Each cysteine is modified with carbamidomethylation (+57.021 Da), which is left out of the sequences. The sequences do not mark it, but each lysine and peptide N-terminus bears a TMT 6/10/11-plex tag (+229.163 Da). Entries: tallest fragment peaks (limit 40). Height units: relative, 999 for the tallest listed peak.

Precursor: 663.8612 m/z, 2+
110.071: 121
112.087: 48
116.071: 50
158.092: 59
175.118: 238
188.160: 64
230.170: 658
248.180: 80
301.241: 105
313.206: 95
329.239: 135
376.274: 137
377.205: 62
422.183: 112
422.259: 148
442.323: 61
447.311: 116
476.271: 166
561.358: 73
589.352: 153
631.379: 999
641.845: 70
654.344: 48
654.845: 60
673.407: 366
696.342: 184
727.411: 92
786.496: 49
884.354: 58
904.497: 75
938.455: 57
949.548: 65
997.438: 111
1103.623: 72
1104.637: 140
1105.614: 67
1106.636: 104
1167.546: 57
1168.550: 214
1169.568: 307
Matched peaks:
112.087,imm R-NH3
158.092,y1-NH3
175.118,y1
230.170,cleaved tag
476.271,b2-H2O
631.379,y5
654.845,parent-H2O++
696.342,b4
938.455,b6
Shortlist:
1. YTSDIETLR (85%)
2. other (15%)
Modified residues: only the fixed ones
Chemical formula: C55[13C]4H96N13[15N]O20
Bonds covered: 3 of 8
Source protein: Desmoplakin (DSP, A0A8V0Y884)
Taxon: Gallus gallus
Residues the ladder does not order: Y1-D4, I5-E6, T7-L8

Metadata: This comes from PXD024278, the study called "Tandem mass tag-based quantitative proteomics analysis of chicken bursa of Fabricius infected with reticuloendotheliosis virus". The sample originates from Gallus gallus. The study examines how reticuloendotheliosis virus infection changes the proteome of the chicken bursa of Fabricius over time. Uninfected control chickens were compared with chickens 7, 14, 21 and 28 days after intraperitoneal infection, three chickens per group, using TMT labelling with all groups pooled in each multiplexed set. Experimental condition: strain: specific-pathogen-free chicken; material: bursa of Fabricius; fraction: 5. The protease used was trypsin. The mass spectrometer used was Q Exactive Plus, with HCD as the fragmentation method.